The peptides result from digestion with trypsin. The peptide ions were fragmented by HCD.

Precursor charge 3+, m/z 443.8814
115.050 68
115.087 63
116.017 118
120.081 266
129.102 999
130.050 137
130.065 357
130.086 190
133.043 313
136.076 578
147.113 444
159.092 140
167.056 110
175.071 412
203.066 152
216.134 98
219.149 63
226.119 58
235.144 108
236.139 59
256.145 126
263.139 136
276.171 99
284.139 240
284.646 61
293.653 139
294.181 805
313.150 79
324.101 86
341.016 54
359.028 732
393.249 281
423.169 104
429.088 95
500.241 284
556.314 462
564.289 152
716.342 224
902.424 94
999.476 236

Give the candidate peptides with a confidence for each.
DSKPWC[Carbamidomethyl]YVFK
Match confidence: 0.99

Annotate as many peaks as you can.
129.102: y1-H2O
294.181: y2
136.076: imm Y
556.314: y4
147.113: y1
175.071: a2
133.043: imm C(cam)
500.241: y7++
393.249: y3
120.081: imm F
284.139: int PW
999.476: y7
716.342: y5
130.086: y1-NH3
203.066: b2
564.289: y8++
159.092: imm W
263.139: int YV
256.145: int PW-CO
235.144: int YV-CO
423.169: int C[Carbamidomethyl]YV
276.171: y2-H2O
216.134: int SK
902.424: y6
324.101: int C[Carbamidomethyl]Y
313.150: b3-H2O

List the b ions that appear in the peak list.
b2.

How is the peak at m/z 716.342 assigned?
mz=716.342; ion=y5; description=the last 5 residues (CYVFK), charge 1+